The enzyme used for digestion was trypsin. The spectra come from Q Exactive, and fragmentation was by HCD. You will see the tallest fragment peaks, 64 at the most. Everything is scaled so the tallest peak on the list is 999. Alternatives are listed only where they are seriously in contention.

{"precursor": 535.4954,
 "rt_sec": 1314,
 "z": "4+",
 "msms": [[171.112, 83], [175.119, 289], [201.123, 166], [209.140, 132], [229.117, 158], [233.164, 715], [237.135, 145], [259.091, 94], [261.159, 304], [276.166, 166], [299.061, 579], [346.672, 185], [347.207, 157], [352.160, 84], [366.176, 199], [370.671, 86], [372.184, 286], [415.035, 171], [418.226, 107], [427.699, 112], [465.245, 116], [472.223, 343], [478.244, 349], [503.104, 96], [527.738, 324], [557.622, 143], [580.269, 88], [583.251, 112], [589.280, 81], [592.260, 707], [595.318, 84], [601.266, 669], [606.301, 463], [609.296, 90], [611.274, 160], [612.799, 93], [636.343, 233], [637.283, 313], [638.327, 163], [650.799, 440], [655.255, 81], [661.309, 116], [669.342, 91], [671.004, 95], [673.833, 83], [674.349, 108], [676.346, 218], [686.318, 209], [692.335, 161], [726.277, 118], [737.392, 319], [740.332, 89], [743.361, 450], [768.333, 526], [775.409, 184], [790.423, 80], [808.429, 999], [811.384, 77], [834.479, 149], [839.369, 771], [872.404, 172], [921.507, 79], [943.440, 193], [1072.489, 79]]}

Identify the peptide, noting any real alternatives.
IDHVDGMAVEEAEHQMATR (0.99)

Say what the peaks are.
171.112 is int(AV), 175.119 is y(1), 201.123 is a(2), 209.140 is int(HV-CO), 229.117 is b(2), 237.135 is int(HV), 259.091 is int(EE), 276.166 is y(2), 347.207 is y(3), 352.160 is int(DHV), 366.176 is b(3), 372.184 is y(6) 2+, 427.699 is y(7)-H2O 2+, 465.245 is b(4), 472.223 is y(8) 2+, 478.244 is y(4), 527.738 is y(9)-H2O 2+, 580.269 is b(5), 589.280 is y(5)-NH3, 592.260 is y(10)-H2O 2+, 601.266 is y(10) 2+, 606.301 is y(5), 650.799 is y(11) 2+, 686.318 is y(12) 2+, 743.361 is y(6), 768.333 is b(7), 839.369 is b(8), 872.404 is y(7), 943.440 is y(8), 1072.489 is y(9)

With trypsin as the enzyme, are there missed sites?
No, none.

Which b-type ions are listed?
b2, b3, b4, b5, b7 and b8.

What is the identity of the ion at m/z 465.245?
The ion at m/z 465.245 is b(4), corresponding to the first 4 residues (IDHV), charge 1+.

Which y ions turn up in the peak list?
y1, y2, y3, y4, y5, y6, y7, y8, y9, y10, y11 and y12.